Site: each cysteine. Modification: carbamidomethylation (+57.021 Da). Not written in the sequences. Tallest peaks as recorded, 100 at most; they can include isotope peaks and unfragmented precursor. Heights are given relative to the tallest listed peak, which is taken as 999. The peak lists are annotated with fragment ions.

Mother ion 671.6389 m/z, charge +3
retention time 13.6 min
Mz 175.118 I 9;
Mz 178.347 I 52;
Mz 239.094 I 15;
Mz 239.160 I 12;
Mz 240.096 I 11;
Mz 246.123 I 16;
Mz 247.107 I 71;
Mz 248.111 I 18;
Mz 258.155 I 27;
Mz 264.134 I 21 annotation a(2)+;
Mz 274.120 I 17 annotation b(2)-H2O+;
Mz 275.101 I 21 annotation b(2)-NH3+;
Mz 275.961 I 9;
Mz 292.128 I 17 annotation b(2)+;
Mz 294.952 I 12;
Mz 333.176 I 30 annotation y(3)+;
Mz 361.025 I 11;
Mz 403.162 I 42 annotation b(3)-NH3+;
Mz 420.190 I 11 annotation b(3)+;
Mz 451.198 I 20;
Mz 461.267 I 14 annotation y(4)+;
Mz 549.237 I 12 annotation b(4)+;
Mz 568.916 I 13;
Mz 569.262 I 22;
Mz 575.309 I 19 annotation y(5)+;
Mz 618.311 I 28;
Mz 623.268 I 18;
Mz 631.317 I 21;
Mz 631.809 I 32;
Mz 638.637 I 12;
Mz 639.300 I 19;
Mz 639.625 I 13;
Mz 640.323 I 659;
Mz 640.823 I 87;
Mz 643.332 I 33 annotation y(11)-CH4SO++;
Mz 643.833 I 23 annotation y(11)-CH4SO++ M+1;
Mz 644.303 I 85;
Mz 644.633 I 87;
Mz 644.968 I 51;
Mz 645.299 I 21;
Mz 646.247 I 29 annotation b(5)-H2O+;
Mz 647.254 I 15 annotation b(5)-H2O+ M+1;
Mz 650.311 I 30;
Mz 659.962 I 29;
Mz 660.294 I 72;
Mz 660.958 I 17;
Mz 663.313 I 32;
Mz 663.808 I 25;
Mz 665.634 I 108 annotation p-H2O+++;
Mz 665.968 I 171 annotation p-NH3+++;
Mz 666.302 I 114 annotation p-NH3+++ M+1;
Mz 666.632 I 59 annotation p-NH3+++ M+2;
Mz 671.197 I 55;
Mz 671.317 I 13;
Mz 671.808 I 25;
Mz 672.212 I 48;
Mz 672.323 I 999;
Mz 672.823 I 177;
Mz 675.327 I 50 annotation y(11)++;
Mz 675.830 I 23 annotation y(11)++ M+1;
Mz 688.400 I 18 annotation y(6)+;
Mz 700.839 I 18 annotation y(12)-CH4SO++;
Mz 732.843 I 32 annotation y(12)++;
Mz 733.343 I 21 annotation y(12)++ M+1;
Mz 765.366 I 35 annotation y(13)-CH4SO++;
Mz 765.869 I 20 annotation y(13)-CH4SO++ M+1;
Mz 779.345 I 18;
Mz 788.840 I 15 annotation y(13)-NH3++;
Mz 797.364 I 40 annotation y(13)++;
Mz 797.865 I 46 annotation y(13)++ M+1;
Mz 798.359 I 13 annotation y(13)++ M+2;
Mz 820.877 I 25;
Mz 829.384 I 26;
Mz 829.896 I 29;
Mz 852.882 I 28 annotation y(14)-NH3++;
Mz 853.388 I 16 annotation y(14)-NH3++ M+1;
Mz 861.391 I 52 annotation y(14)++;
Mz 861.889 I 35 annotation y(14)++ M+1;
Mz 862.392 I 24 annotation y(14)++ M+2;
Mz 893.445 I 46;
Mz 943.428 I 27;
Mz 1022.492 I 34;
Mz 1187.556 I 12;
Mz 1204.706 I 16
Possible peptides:
* QYQEDM(ox)RDENLNKGEK: very high, 99%
Elemental formula: C81H129N25O33S | Share of listed intensity explained: 28% | Cleavages seen: 8 of 15 | Precursor neutral mass: 2011.895 Da | Residues the ladder does not order: Q1-Y2, M6-N10, G14-K16

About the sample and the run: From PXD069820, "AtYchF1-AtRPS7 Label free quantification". The biological material was derived from Arabidopsis thaliana. Total protein from 11-day-old whole seedlings, chloroform-methanol precipitation, urea lysis, DTT/iodoacetamide, overnight tryptic digestion, C18 desalting; label-free LC-MS/MS on an Orbitrap Fusion Lumos. Sample conditions: material: whole seedlings; time: 11 days old. The proteins underwent trypsin digestion. Mass spectrometer Orbitrap Fusion Lumos, fragmentation HCD.